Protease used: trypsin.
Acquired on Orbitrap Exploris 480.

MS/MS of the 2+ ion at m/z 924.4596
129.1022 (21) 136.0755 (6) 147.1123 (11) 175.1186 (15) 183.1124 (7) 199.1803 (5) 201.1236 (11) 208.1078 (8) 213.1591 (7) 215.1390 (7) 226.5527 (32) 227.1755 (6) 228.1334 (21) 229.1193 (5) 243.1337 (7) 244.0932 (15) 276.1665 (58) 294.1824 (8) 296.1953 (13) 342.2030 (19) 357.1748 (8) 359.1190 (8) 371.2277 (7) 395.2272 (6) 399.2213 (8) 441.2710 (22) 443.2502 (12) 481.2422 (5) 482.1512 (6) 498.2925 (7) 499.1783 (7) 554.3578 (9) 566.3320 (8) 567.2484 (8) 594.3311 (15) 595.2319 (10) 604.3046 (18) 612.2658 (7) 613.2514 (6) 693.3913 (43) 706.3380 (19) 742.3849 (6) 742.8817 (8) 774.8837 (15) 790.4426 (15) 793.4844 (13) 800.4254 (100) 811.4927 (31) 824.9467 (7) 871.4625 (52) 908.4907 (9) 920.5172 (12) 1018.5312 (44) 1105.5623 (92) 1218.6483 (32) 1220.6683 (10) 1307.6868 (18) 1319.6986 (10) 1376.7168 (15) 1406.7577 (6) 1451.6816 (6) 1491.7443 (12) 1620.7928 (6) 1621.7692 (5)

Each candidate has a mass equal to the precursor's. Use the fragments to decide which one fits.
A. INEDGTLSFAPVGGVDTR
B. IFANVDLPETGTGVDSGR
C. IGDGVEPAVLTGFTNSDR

A.

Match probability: 0.99
Fragment matches: [(175.12, "y(1)"), (183.11, "internal LS-H2O"), (201.12, "internal LS"), (215.14, "internal TL"), (228.13, "b(2)"), (244.09, "internal NE"), (276.17, "y(2)"), (357.17, "b(3)"), (359.12, "internal NED"), (604.30, "y(6)"), (612.27, "b(6)-H2O"), (613.25, "b(6)-NH3"), (800.43, "y(8)"), (871.46, "y(9)"), (1018.53, "y(10)"), (1105.56, "y(11)"), (1218.65, "y(12)"), (1319.70, "y(13)"), (1376.72, "y(14)"), (1491.74, "y(15)"), (1620.79, "y(16)")]